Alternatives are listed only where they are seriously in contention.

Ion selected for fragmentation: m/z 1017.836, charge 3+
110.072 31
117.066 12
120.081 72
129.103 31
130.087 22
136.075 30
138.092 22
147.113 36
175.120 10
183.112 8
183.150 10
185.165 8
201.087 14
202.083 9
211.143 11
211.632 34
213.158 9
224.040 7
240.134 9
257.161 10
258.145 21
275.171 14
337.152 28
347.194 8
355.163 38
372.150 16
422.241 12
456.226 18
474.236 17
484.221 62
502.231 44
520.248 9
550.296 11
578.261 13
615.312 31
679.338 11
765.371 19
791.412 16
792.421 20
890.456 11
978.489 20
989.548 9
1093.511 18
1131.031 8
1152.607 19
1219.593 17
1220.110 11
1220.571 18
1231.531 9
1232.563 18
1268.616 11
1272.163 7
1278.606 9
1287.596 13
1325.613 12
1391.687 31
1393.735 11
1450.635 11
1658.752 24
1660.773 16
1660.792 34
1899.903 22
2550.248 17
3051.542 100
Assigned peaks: 147.113 is y1 +K, 791.412 is y6, 989.548 is y8 +VV, 1152.607 is y9 +Y, 1393.735 is y11 +LQ, 765.371 is b6, 578.261 is b10++, 1268.616 is b11 +I, 1325.613 is b12 +G, 1658.752 is b15 +FDA, 1899.903 is b17 +LQ, 1131.031 is b20++ +YVV, 129.103 is y1-H2O, 130.087 is y1-NH3, 110.072 is H immonium, 120.081 is F immonium, 136.075 is Y immonium
Proposed sequence: DRHENIGFGEIGFDALQYVVHHEQLK
Probability correct: 70%
Also possible: DRHENIGFGEIGFDALQYVVHHELQK (prob. 20%)
Precursor neutral mass: 3050.486 Da

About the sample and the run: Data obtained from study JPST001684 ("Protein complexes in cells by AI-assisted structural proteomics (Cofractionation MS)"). In terms of species, the sample is from Bacillus subtilis subsp. subtilis str. 168. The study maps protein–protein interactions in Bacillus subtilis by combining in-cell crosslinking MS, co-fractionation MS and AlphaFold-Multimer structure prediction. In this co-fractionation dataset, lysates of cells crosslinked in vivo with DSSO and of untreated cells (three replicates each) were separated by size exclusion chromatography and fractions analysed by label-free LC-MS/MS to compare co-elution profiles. The peptides result from digestion with trypsin. Instrument | Q Exactive.